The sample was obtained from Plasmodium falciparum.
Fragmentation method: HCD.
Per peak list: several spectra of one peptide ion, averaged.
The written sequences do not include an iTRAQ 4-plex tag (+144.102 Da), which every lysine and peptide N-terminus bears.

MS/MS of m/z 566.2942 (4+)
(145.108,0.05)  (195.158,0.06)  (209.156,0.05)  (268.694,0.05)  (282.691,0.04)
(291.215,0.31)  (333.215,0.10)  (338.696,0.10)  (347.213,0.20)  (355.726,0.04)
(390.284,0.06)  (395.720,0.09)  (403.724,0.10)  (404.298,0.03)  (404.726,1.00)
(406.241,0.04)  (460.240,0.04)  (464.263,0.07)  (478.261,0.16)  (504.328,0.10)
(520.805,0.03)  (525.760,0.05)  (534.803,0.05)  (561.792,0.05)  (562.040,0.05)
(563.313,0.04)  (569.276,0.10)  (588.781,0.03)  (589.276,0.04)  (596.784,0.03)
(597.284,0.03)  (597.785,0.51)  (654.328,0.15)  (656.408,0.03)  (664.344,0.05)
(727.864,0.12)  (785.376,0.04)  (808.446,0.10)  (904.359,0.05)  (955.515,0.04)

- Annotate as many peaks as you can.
  - y1 +K, 291.22
- y2 +D, 406.24
- y4^2+ +NR, 338.70
- y5^2+ +N, 395.72
- y6^2+ +E, 460.24
- y7^2+ +M, 525.76
- y8^2+ +S, 569.28
- y9^2+ +G, 597.79
- y10^2+ +L, 654.33
- y11^2+ +F, 727.86
- y12^2+ +D, 785.38
- b1^2+ +K, 209.16
- b2^2+ +F, 282.69
- b3^2+ +E, 347.21
- b4 +D, 808.45
- b4^2+, 404.73
- b5 +F, 955.52
- b5^2+, 478.26
- b6^2+ +L, 534.80
- b7^2+ +G, 563.31
- y9-H2O^2+, 588.78
- y9-NH3^2+, 589.28
- prec-H2O^4+, 561.79
- prec-NH3^4+, 562.04
- tag ion, 145.11

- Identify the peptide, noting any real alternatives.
  * KFEDFLGSMENNRDK [99%]

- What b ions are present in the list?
  b1, b2, b3, b4, b5, b6 and b7.

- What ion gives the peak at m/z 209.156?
  m/z 209.156 is b1^2+: the first residue (K), charge 2+.

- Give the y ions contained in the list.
  y1, y2, y4, y5, y6, y7, y8, y9, y10, y11 and y12.